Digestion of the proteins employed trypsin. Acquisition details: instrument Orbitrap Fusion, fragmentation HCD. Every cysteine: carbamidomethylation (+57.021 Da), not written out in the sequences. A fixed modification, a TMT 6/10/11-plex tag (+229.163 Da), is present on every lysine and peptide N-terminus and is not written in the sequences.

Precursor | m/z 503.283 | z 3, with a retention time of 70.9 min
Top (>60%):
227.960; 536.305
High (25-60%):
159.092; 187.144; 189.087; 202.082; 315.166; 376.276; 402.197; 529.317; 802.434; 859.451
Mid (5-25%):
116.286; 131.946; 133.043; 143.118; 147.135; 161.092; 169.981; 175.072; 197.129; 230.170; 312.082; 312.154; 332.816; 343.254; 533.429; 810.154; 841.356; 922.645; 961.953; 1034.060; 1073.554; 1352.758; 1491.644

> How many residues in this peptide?
The peptide has 9 residues.

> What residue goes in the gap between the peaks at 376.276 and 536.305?
Gap of 160.029 observed, consistent with residue mass 160.031 for cysteine (C) with carbamidomethylation.

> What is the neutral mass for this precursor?
Computed: 1506.827 Da. Method: (m/z − 1.00728) × 3.

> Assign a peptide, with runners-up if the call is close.
- LGEWSGLCK (confidence 99%)

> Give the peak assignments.
133.043  immonium C(cam)
159.092  immonium W
230.170  whole tag
343.254  b1
376.276  y1
529.317  b3
536.305  y2
802.434  b5
859.451  b6

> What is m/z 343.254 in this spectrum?
Assignment for m/z 343.254: b1, i.e. the first residue (L), charge 1+.